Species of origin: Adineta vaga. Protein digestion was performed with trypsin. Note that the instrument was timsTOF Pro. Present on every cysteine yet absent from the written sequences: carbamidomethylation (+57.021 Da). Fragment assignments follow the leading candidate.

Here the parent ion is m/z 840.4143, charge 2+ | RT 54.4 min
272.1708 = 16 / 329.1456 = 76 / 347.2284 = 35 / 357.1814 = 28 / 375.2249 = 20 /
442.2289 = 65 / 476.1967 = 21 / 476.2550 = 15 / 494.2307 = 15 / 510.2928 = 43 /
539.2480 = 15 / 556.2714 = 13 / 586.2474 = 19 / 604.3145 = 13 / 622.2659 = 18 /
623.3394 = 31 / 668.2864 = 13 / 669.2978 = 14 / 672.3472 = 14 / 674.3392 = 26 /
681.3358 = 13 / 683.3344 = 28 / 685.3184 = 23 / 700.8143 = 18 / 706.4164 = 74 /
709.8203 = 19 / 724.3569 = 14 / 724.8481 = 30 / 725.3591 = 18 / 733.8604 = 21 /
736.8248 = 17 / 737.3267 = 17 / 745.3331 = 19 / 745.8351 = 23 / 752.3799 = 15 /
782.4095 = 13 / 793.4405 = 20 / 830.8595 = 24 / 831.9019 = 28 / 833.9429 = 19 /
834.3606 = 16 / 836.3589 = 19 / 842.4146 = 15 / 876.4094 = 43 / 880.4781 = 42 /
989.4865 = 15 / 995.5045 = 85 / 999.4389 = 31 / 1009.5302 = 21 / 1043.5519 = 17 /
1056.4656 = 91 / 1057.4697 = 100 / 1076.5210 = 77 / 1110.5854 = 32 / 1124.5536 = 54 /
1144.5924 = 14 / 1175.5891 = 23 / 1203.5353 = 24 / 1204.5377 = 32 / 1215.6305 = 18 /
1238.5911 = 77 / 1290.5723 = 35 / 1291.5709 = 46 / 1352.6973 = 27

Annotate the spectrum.
  995.5045 y9
  1238.5911 y11
  329.1456 b3
  706.4164 y6
  442.2289 b4
  1124.5536 y10
  510.2928 y4
  880.4781 y8
  347.2284 y3
  724.8481 y13-NH3 2+
  831.9019 precursor-NH3 2+
  685.3184 b6
  793.4405 y7
  539.2480 b5-NH3
  724.3569 y13-H2O 2+
  668.2864 b6-NH3
  556.2714 b5

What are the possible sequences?
DVNLNEDSSPVYSIK, probability 99%
Likely also present: GMAQSFGCSETFLDK, charge 2, m/z 839.37; its peaks: y3 375.2249, b6 622.2659, y5 623.3394, y6 752.3799, y8 999.4389, y9 1056.4656, y10 1203.5353, y11 1290.5723